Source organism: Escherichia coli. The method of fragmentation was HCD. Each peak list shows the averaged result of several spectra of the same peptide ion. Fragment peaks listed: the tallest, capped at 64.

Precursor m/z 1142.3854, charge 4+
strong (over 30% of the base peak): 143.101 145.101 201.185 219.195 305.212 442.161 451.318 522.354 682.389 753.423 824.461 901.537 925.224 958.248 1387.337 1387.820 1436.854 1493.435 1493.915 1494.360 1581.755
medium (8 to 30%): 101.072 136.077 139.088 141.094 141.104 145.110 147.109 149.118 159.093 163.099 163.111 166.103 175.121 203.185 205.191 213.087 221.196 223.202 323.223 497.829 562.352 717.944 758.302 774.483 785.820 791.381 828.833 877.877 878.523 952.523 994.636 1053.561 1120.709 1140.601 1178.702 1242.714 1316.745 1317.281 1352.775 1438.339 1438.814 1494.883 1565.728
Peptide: [iTRAQ8plex]-GSLK[iTRAQ8plex]PLTEIIFK[iTRAQ8plex]DEFAAVIPDNDSTQAAC[Carbamidomethyl]AK[iTRAQ8plex]
Est. probability: 0.99
Other possibilities: none
Modified residues: an iTRAQ 8-plex tag on the N-terminus, an iTRAQ 8-plex tag on K4, an iTRAQ 8-plex tag on K12, carbamidomethylation on C29 and an iTRAQ 8-plex tag on K31; Calculated mass: 4565.5126 Da; Backbone bonds with an ion: 19 of 30
Peak annotations:
m/z 101.07: immonium Q
m/z 213.09: int. PD
m/z 305.21: tag ion
m/z 442.16: int. PDND
m/z 451.32: y1
m/z 497.83: b4++
m/z 522.35: y2
m/z 562.35: b3
m/z 682.39: y3
m/z 717.94: b8++
m/z 753.42: y4
m/z 774.48: b9++
m/z 785.82: b13+++
m/z 791.38: y12++
m/z 824.46: y5
m/z 828.83: b14+++
m/z 901.54: b16+++
m/z 925.22: b17+++
m/z 952.52: y6
m/z 958.25: b18+++
m/z 994.64: b4
m/z 1053.56: y7
m/z 1120.71: b12++
m/z 1140.60: y8
m/z 1387.34: b17++
m/z 1387.82: b17++ isotope
m/z 1436.85: b18++
m/z 1581.76: y12